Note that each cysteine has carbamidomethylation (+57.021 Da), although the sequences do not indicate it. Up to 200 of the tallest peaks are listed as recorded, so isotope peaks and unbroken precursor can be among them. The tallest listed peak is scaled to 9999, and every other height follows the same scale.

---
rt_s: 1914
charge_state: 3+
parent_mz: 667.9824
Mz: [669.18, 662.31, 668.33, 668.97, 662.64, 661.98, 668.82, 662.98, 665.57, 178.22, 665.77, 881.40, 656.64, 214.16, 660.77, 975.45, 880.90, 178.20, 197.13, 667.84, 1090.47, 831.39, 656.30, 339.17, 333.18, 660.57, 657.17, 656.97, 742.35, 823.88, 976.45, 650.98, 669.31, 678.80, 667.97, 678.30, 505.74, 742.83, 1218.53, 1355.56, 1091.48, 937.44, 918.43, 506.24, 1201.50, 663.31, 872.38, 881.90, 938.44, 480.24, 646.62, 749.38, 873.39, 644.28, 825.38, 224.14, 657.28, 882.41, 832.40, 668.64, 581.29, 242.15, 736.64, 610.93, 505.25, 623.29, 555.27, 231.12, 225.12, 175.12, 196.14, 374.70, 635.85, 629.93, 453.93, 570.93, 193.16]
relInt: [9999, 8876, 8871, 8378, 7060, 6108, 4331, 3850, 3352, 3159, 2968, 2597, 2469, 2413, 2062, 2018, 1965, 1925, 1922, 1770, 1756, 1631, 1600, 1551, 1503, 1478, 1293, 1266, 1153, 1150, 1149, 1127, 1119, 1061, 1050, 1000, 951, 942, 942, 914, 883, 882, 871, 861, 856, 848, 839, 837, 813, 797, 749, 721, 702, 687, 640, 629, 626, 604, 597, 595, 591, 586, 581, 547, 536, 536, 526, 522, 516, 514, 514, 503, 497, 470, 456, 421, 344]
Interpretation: QLNYKHQDGSYSTFGEK
Reliability: 0.99
Competing matches: none
Molecular formula: C88H128N24O30
Calculated monoisotopic mass: 2000.9228 Da
Error: +1.3 ppm
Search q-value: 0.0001
Protein match: PZP alpha-2-macroglobulin like (LOC100430319, A0A1D5QF45)
Protein positions: 1022-1038
Precursor neutral mass: 2000.925 Da
Order not fixed by the main ion series: Y11-S12, G15-K17
Ion assignments: 214.16 -> a2 | 224.14 -> b2-H2O | 225.12 -> b2-NH3 | 242.15 -> b2 | 333.18 -> y3 | 339.17 -> b3-NH3 | 480.24 -> y4 | 505.25 -> b8-H2O^2 | 505.74 -> b8-NH3^2 | 506.24 -> b8-NH3^2+i | 581.29 -> y5 | 661.98 -> precursor-H2O^3 | 662.31 -> precursor-NH3^3 | 662.64 -> precursor-NH3^3+i | 662.98 -> precursor-NH3^3+2i | 663.31 -> precursor-NH3^3+3i | 678.30 -> y12^2 | 678.80 -> y12^2+i | 742.35 -> y13^2 | 823.88 -> y14^2 | 831.39 -> y7 | 872.38 -> y15-NH3^2 | 880.90 -> y15^2 | 881.40 -> y15^2+i | 881.90 -> y15^2+2i | 882.41 -> y15^2+3i | 918.43 -> y8 | 937.44 -> y16^2 | 975.45 -> y9 | 976.45 -> y9+i | 1090.47 -> y10 | 1091.48 -> y10+i | 1201.50 -> y11-NH3 | 1218.53 -> y11

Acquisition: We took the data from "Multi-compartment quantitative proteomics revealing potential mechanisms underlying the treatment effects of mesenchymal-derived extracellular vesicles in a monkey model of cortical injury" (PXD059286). The sample under study is from Macaca mulatta. Conditions of this sample: material: depleted plasma; health: cortical injury of primary motor cortex; time: 14 days after injury (before second infusion). The proteins had been digested by trypsin. These are HCD spectra acquired on Orbitrap Fusion Lumos.